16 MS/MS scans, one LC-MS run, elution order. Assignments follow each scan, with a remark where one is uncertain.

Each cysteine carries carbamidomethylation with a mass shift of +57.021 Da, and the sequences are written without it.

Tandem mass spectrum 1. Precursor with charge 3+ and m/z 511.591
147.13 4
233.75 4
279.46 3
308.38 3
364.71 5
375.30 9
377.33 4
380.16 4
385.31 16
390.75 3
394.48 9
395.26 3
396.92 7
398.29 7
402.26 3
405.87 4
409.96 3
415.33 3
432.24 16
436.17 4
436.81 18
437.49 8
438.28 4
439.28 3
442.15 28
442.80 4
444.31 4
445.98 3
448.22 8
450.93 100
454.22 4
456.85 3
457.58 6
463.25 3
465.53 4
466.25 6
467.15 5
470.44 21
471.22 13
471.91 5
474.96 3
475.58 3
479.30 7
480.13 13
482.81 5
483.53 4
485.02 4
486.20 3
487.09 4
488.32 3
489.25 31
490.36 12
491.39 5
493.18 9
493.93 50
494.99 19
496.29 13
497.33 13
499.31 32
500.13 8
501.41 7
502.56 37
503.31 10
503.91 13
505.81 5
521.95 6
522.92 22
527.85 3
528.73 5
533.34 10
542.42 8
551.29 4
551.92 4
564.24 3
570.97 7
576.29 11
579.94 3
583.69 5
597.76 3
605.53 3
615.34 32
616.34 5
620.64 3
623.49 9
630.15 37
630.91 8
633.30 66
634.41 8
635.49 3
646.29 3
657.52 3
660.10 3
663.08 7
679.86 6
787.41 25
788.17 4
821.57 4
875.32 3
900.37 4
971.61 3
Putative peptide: unassigned

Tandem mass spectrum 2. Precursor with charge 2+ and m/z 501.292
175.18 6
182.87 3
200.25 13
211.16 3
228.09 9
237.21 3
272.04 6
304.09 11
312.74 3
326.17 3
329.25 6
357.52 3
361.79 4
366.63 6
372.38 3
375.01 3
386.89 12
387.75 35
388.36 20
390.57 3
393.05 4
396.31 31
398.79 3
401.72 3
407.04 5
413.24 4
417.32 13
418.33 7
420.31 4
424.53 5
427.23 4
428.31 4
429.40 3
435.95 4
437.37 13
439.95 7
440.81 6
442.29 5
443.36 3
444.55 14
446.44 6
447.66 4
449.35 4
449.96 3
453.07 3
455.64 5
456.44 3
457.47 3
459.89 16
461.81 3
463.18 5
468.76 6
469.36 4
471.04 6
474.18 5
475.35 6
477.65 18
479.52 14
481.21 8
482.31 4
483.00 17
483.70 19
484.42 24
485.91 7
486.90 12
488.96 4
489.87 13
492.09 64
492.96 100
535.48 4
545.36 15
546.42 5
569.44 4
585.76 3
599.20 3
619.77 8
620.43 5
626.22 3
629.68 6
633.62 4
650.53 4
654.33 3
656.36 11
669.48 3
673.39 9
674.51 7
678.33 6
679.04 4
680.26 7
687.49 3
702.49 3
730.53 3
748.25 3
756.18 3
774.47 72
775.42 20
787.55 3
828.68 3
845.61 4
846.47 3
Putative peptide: NITQKLER
Match probability: 95%
Modified residues: none; Matched intensity: 34%; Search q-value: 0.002; Protein: Probable eukaryotic initiation factor 4A (Tb09.211.3510, Q38DF6)
Assignments: y1 at 175.18; y2 at 304.09; y3 at 417.32; y4 at 545.36; y5 at 673.39; y6 at 774.47; y6^2+ at 387.75; y7^2+ at 444.55; b2 at 228.09; b3 at 329.25; y5-17 at 656.36; b2-17 at 211.16; a2 at 200.25; prec-18^2+ at 492.09; y4 13C at 546.42; y6 13C at 775.42

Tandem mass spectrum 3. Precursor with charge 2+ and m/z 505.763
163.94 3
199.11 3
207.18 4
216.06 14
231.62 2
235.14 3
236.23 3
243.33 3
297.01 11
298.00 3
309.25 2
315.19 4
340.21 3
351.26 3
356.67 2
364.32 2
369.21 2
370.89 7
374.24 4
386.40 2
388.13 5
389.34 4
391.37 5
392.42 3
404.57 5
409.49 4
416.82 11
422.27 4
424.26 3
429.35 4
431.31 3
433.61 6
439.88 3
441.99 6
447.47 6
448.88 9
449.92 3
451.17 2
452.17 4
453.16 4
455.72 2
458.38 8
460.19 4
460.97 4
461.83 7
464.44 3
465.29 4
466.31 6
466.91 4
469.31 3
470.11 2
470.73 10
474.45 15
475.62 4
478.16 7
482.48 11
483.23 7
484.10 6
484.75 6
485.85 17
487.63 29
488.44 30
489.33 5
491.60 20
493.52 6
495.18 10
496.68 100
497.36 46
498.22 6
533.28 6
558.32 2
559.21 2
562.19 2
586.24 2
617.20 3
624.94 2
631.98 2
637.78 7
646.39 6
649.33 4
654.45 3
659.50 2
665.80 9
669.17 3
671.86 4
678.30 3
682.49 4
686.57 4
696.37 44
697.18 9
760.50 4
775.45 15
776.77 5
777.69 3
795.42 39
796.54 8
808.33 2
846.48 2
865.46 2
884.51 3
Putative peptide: NTVYEAVSK
Match probability: 95%
Modified residues: none; Matched intensity: 34%; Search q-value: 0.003; Protein: Uncharacterized protein (Tb11.01.2200, Q383N6)
Assignments: y5 at 533.28; y6 at 696.37; y7 at 795.42; y8^2+ at 448.88; b2 at 216.06; b4 at 478.16; b2-17 at 199.11; b3-18 at 297.01; b4-18 at 460.19; b8-18 at 846.48; prec-18^2+ at 496.68; y6 13C at 697.18; y7 13C at 796.54

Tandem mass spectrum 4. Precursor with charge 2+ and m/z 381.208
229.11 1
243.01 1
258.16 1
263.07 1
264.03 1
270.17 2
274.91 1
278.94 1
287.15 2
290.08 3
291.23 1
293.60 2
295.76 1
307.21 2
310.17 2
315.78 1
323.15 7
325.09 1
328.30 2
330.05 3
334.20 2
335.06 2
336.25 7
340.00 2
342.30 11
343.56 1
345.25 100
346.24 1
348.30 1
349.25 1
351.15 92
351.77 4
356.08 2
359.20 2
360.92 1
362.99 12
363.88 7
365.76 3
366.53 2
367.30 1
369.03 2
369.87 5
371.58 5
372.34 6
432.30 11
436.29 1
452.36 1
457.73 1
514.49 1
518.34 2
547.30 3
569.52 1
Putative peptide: unknown

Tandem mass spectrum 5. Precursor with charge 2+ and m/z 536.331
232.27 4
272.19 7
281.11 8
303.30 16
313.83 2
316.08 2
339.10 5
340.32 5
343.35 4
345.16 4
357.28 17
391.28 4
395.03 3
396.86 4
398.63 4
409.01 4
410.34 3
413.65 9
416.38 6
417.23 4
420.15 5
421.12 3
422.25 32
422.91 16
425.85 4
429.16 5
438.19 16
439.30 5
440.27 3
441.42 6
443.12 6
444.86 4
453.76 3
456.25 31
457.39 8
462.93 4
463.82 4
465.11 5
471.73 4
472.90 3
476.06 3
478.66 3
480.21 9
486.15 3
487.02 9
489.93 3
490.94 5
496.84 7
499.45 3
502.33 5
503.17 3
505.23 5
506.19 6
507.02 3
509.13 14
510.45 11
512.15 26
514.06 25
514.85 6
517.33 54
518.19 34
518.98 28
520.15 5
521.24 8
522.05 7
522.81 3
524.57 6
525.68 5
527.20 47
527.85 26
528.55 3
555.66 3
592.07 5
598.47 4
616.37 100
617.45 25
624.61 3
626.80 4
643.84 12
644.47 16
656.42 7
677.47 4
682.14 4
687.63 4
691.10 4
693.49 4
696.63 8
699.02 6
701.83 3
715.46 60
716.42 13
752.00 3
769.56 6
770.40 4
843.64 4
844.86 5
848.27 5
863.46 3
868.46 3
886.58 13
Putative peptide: LDKVVTIAGR
Match probability: 99%
Modified residues: none; Matched intensity: 45%; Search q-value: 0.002; Protein: Lysine--tRNA ligase (Tb08.29O9.340, Q580G3)
Assignments: y3 at 303.30; y4 at 416.38; y5 at 517.33; y6 at 616.37; y7 at 715.46; y8 at 843.64; y8^2+ at 422.25; b3 at 357.28; b4 at 456.25; b6 at 656.42; b7 at 769.56; b4-18 at 438.19; prec-18^2+ at 527.20; b4 13C at 457.39; y6 13C at 617.45; y7 13C at 716.42; b7 13C at 770.40

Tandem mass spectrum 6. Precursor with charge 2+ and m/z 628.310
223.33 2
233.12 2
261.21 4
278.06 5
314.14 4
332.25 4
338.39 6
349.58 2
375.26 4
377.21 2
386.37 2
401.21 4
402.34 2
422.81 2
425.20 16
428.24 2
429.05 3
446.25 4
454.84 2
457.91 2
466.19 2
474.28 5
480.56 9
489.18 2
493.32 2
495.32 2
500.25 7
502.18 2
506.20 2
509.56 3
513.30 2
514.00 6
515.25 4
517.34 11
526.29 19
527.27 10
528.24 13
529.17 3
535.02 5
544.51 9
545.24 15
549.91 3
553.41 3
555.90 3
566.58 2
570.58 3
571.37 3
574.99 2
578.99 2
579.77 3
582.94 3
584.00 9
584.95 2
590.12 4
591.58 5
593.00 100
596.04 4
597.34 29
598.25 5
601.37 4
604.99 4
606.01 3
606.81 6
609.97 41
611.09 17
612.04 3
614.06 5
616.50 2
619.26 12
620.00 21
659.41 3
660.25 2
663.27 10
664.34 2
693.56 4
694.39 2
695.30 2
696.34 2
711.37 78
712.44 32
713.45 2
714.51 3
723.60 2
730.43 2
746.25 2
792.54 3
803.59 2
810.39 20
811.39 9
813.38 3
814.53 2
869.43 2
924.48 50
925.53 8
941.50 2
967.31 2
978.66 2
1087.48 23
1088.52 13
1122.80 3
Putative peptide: APYNVNATSYR
Match probability: 99%
Modified residues: none; Matched intensity: 61%; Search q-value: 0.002; Protein: Uncharacterized protein (Tb11.01.3190, Q383E0)
Assignments: y3 at 425.20; y4 at 526.29; y5 at 597.34; y6 at 711.37; y7 at 810.39; y8 at 924.48; y9 at 1087.48; y9^2+ at 544.51; y10^2+ at 593.00; b3 at 332.25; b4 at 446.25; b5 at 545.24; b6 at 659.41; b7 at 730.43; y10-18^2+ at 584.00; b3-18 at 314.14; b4-18 at 428.24; b5-17 at 528.24; b8-18 at 813.38; prec-18^2+ at 619.26; b5-17 13C at 529.17; y5 13C at 598.25; y6 13C at 712.44; y7 13C at 811.39; y8 13C at 925.53; y9 13C at 1088.52

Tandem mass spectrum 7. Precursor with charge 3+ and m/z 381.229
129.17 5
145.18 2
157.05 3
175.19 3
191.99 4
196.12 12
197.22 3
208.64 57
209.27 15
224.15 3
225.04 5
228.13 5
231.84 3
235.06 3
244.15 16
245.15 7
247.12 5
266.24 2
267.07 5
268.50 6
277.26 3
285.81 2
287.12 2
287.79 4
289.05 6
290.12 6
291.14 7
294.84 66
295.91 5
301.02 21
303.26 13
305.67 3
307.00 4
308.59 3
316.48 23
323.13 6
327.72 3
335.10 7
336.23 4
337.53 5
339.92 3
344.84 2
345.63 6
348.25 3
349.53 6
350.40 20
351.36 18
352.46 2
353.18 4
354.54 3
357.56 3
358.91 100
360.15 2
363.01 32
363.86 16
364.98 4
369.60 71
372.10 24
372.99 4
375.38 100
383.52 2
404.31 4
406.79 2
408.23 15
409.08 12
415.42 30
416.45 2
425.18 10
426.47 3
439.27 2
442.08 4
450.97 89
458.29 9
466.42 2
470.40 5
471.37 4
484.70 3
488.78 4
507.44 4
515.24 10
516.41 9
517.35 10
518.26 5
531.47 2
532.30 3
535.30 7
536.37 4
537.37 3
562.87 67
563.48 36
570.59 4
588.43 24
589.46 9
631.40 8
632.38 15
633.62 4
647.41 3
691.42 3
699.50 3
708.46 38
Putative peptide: QIALQGDLKR
Match probability: 99%
Modified residues: none; Matched intensity: 42%; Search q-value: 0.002; Protein: aspartate--tRNA ligase (Tb06.28P18.1030, Q585M3)
Assignments: y1 at 175.19; y2 at 303.26; y3^2+ at 208.64; y5 at 588.43; y5^2+ at 294.84; y6^2+ at 358.91; y7^2+ at 415.42; y8^2+ at 450.97; y8^3+ at 301.02; b4-18 at 408.23; prec-18^3+ at 375.38; y5 13C at 589.46

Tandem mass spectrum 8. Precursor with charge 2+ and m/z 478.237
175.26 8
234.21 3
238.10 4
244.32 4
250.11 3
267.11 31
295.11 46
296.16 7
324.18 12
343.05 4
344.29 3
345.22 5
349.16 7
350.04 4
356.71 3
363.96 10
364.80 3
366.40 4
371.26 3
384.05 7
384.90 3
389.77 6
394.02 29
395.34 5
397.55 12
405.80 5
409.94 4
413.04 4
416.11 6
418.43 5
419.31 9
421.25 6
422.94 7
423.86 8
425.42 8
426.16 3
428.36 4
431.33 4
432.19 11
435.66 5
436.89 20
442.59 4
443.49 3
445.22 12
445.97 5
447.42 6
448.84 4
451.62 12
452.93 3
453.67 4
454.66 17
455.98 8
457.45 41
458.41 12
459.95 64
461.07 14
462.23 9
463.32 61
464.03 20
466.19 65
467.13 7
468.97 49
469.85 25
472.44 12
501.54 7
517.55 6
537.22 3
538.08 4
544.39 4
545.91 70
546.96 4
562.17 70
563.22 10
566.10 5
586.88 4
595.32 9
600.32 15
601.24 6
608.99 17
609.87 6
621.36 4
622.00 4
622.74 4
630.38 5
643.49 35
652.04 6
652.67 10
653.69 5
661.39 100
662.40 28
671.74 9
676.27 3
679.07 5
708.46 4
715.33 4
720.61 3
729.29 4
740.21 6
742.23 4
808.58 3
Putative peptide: FFVSGGADR
Match probability: 85%
Modified residues: none; Matched intensity: 30%; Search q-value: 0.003; Protein: Cilia- and flagella-associated protein 52 (Tb11.02.5550, Q384Q0)
Assignments: y1 at 175.26; y6 at 562.17; y7 at 661.39; b2 at 295.11; b3 at 394.02; b6 at 595.32; a2 at 267.11; prec-18^2+ at 468.97; y6 13C at 563.22; y7 13C at 662.40

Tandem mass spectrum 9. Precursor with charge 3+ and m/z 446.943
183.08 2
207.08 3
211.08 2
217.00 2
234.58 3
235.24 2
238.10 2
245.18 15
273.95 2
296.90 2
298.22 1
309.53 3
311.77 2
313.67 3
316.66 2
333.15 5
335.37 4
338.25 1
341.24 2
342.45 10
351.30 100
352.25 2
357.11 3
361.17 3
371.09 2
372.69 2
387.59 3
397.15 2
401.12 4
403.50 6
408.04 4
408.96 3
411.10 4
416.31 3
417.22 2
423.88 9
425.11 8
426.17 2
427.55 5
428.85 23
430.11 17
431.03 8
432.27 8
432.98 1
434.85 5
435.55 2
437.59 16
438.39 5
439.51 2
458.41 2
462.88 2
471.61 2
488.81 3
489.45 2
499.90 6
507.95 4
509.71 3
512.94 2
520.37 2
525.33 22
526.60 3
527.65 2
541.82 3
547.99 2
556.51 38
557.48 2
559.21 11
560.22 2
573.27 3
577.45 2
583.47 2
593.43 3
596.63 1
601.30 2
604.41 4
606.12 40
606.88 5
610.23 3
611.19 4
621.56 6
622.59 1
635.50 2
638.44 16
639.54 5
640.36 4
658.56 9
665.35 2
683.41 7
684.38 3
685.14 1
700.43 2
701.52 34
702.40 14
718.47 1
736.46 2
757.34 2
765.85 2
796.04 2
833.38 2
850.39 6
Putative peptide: KVLIAIPDGREK
Match probability: 98%
Modified residues: none; Matched intensity: 47%; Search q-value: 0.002; Protein: glutamate--tRNA ligase (Tb06.26G9.450, Q587C5)
Assignments: y4^2+ at 245.18; y6 at 701.52; y6^2+ at 351.30; y9^2+ at 499.90; y10^2+ at 556.51; y11^2+ at 606.12; b3 at 341.24; b5 at 525.33; b6 at 638.44; b6 13C at 639.54; y6 13C at 702.40

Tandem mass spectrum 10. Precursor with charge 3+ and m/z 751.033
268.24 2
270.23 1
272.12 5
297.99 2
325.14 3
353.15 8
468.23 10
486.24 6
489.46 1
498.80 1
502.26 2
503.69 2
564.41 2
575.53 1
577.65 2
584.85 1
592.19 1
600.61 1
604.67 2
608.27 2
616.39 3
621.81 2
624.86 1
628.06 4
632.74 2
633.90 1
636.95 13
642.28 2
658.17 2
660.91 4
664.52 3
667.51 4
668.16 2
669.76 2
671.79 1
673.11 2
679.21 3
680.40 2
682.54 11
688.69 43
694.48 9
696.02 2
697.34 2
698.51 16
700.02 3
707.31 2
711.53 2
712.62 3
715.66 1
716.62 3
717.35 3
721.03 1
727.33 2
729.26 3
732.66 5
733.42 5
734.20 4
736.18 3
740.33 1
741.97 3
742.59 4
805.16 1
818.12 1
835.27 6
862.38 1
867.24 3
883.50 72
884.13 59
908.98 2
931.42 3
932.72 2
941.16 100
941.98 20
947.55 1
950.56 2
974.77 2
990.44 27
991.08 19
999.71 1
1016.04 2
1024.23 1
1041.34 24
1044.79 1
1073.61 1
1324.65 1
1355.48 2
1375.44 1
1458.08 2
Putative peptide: GLTVDPSSTACSEGIASVEKDK
Match probability: 90%
Modified residues: only the fixed ones; Matched intensity: 45%; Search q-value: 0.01; Protein: Stress-induced protein sti1, putative (Tb05.26K5.210, Q57ZX0)
Assignments: y13^2+ at 697.34; y17^2+ at 883.50; y18^2+ at 941.16; y19^2+ at 990.44; y20^2+ at 1041.34; y20^3+ at 694.48; b3 at 272.12; b5 at 486.24; b19^2+ at 931.42; y4-17 at 502.26; b5-18 at 468.23; b4-18 or y6^2+ at 353.15

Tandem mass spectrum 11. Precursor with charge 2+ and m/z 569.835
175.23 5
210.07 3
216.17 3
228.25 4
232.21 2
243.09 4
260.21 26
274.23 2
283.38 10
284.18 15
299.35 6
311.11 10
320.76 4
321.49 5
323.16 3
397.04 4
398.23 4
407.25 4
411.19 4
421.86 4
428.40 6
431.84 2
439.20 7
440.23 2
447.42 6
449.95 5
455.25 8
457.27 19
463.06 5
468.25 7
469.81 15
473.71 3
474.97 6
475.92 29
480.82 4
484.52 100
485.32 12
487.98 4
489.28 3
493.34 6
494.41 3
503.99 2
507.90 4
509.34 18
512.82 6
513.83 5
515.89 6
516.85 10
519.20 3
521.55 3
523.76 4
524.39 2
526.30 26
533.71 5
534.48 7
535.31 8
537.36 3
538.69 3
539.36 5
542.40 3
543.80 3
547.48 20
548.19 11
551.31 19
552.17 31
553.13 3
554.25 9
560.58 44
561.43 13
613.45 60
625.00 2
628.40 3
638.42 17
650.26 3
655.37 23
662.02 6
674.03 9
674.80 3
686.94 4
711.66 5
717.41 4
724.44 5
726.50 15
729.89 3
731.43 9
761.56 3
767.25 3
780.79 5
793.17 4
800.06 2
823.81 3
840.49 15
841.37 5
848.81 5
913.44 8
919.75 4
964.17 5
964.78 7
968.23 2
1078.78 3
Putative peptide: AVQNLEPLVR
Match probability: 98%
Modified residues: none; Matched intensity: 41%; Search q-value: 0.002; Protein: Uncharacterized protein (Tb07.13M20.330, Q57YB4)
Assignments: y1 at 175.23; y2 at 274.23; y5 at 613.45; y6 at 726.50; y7 at 840.49; b5 at 526.30; b6 at 655.37; y8-18^2+ at 475.92; b5-17 at 509.34; b6-17 at 638.42; a7 at 724.44; y4 or y8^2+ at 484.52; prec-18^2+ at 560.58; y7 13C at 841.37

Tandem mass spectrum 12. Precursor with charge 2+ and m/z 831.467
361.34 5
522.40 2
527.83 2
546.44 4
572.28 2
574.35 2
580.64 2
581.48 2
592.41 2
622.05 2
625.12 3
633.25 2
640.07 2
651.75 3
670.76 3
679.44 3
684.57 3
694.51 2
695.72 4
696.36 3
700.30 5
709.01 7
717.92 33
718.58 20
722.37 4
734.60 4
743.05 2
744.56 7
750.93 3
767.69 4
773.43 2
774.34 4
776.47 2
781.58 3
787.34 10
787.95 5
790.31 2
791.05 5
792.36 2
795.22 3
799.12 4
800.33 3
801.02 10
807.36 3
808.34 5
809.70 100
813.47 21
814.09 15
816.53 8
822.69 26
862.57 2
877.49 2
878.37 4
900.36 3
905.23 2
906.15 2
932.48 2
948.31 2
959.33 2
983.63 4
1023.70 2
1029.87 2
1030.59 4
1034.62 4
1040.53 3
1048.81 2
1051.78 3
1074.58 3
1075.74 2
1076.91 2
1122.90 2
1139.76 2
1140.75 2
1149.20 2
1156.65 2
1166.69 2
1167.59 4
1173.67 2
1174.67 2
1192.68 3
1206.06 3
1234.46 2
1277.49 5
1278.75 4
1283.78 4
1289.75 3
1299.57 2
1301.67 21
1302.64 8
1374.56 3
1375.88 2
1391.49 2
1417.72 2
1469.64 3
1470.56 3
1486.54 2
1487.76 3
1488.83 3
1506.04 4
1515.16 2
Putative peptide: no confident match

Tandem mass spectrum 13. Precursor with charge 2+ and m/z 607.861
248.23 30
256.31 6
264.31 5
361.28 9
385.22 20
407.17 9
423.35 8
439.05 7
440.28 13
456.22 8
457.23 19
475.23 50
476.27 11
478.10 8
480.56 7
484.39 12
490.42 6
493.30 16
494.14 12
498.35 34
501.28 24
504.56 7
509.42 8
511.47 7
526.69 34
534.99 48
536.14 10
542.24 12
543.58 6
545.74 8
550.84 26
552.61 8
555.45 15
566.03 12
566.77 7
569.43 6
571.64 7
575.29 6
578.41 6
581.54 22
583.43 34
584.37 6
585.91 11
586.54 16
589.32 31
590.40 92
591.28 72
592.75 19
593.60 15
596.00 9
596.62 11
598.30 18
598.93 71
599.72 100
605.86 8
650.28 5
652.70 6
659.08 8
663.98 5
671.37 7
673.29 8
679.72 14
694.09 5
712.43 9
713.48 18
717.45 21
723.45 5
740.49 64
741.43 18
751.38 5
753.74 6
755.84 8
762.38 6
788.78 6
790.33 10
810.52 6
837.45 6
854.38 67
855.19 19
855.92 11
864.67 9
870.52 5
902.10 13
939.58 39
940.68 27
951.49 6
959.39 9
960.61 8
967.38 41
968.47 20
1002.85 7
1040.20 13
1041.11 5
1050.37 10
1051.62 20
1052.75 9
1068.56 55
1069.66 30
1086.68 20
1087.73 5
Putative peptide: RVELIENLTK
Match probability: 90%
Modified residues: none; Matched intensity: 44%; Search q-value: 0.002; Protein: Uncharacterized protein (Tb09.211.4170, Q38D92)
Assignments: y2 at 248.23; y3 at 361.28; y4 at 475.23; y6 at 717.45; y8 at 959.39; b2 at 256.31; b3 at 385.22; b4 at 498.35; b6 at 740.49; b7 at 854.38; b8 at 967.38; b9 at 1068.56; b9^2+ at 534.99; y4-18 at 457.23; b6-17 at 723.45; b7-17 at 837.45; b9-17 at 1051.62; prec-18^2+ at 598.93; prec-17^2+ at 599.72; y4 13C at 476.27; b6 13C at 741.43; b7 13C at 855.19; b8 13C at 968.47; b9-17 13C at 1052.75; b9 13C at 1069.66

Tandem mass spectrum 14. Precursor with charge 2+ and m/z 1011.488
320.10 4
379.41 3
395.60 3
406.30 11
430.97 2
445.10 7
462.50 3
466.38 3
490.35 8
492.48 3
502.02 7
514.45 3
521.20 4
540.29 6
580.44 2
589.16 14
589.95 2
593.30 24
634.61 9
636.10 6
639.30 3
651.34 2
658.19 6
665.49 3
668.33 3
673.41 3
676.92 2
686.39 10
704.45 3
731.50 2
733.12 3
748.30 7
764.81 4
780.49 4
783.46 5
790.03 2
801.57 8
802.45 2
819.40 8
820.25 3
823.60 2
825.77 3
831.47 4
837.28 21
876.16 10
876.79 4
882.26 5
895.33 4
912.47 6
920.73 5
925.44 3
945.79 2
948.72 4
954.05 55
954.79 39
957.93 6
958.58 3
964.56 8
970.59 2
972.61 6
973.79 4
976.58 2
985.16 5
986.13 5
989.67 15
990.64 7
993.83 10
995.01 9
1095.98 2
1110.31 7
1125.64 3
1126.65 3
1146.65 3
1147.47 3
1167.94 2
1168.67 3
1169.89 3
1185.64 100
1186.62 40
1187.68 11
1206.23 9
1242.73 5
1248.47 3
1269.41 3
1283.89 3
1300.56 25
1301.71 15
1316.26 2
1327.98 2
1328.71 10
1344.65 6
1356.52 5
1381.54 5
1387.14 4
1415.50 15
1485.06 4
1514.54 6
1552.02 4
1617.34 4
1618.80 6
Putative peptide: DGSTFVDDPVIKNIDACR
Match probability: 99%
Modified residues: only the fixed ones; Matched intensity: 49%; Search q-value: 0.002; Protein: CCT-theta (Tb10.6k15.2330, Q38AE5)
Assignments: y3 at 406.30; y4 at 521.20; y6 at 748.30; y7 at 876.16; y8 at 989.67; y10 at 1185.64; y10^2+ at 593.30; y11 at 1300.56; y12 at 1415.50; y17^2+ at 954.05; b8 at 837.28; b11 at 1146.65; y10-17 at 1168.67; b6-18 at 589.16; b8-18 at 819.40; b8-18 13C at 820.25; y8 13C at 990.64; y10 13C at 1186.62; y11 13C at 1301.71

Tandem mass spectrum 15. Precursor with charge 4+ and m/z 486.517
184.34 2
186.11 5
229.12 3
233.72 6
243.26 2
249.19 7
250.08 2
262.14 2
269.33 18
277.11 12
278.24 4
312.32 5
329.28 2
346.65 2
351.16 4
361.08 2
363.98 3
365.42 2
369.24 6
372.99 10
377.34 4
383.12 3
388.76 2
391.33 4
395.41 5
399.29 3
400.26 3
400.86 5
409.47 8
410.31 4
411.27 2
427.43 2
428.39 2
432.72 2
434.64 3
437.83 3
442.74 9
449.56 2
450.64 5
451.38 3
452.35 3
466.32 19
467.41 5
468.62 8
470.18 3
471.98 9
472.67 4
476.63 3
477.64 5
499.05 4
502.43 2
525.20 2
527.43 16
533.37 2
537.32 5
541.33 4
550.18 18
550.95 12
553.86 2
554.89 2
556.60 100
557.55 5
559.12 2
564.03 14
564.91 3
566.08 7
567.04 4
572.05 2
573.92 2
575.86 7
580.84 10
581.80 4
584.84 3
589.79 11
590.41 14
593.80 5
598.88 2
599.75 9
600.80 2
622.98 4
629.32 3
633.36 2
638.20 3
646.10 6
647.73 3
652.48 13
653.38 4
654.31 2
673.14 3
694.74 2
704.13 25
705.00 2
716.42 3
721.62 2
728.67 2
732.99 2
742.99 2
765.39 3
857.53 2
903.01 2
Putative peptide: unassigned

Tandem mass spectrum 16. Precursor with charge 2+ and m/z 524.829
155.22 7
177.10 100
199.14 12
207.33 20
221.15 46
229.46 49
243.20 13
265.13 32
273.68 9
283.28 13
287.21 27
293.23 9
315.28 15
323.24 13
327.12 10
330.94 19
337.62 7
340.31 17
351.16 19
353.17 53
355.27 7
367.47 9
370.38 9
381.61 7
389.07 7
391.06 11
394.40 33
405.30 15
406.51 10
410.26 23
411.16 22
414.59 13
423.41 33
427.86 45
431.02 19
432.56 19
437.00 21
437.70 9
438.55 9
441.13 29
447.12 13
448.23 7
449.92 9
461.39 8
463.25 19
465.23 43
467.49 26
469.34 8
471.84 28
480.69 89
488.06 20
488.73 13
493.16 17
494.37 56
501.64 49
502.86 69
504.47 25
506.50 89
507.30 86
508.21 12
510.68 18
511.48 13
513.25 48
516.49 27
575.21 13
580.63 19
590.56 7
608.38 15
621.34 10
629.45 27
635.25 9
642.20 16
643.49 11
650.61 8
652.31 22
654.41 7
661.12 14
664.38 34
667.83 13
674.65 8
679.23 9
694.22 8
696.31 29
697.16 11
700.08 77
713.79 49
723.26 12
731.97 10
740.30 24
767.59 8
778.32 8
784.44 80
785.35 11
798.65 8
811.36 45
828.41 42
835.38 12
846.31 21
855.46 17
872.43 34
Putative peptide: unknown

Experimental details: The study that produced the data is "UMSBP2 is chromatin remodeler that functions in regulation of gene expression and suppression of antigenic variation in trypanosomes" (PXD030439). Sampled organism(s): Trypanosoma brucei. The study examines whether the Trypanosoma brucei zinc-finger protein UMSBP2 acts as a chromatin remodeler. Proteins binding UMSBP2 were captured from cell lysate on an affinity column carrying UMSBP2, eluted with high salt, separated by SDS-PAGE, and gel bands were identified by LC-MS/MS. The digest was prepared with trypsin. The fragmentation method was CID, and the measurements were made on LTQ Orbitrap. Fragment tolerance: 0.5 m/z.